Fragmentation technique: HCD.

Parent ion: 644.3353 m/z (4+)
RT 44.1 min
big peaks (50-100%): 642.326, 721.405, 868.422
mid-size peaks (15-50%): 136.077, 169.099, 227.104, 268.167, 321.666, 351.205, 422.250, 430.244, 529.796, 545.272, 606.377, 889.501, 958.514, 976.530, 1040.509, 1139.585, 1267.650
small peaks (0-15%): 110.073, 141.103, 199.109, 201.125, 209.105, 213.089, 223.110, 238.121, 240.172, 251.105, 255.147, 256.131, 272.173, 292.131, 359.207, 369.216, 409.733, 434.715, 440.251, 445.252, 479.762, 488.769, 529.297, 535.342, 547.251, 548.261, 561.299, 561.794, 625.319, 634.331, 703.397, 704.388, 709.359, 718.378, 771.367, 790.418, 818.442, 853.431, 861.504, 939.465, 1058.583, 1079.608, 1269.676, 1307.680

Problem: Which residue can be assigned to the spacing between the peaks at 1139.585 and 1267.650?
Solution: The two peaks differ by 128.065; this matches glutamine (Q), residue mass 128.059.

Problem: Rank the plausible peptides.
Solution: RPPALADPASYQPAVTAPEPDASPR
How sure: high, 99%
Alternative assignments: nothing close

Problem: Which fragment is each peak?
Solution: y6 (642.33), b7 (721.41), y8 (868.42), y4 (430.24), y6(2+) (321.67), Y immonium (136.08), PA internal (169.10), b12 (1267.65), PE internal (227.10), y5 (545.27), y10 (1040.51), b10-18 (958.51), b4 (422.25), b9 (889.50), PAV internal (268.17), b6 (606.38), b10 (976.53), b11 (1139.59), PE-28 internal (199.11), y8(2+) (434.72), b8(2+) (409.73), PA-28 internal (141.10), b5 (535.34), YQ internal (292.13), y9 (939.47), b11-18(2+) (561.30), SY-28 internal (223.11), PAVTA internal (440.25), y7 (771.37), y13 (1307.68), b14(2+) (718.38), VT internal (201.13), b12(2+) (634.33), y2-17 (255.15), b10(2+) (488.77), SY internal (251.11), b9(2+) (445.25), PAVT internal (369.22), b7-18 (703.40), b10-18(2+) (479.76), DP internal (213.09), b12-18(2+) (625.32), y2 (272.17), PAS internal (256.13), PAS-18 internal (238.12), y3 (359.21), a9 (861.50)

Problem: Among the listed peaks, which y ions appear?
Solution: y2, y3, y4, y5, y6, y7, y8, y9, y10 and y13.

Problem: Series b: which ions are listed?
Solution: b4, b5, b6, b7, b8, b9, b10, b11, b12 and b14.

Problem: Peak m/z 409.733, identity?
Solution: The ion observed at m/z 409.733 is b8(2+). It represents the first 8 residues (RPPALADP), charge 2+.